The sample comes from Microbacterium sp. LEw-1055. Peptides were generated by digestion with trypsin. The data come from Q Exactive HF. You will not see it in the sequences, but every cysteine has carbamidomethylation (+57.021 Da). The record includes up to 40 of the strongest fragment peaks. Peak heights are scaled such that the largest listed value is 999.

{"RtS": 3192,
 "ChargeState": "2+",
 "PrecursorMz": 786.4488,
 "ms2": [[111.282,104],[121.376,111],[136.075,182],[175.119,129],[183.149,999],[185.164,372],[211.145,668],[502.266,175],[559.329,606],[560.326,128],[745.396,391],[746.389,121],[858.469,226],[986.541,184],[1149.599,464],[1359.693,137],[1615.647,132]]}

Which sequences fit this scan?
LVPIYQIADKQQR [0.98]

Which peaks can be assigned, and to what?
internal-PI-CO 183.149, internal-PI 211.145, y4 559.329, y9 1149.599, y6 745.396, a2 185.164, y7 858.469, y8 986.541, imm Y 136.075, internal-PIYQ 502.266, y1 175.119

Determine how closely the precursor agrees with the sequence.
Theoretical m/z 786.4488; mass error -0.1 ppm.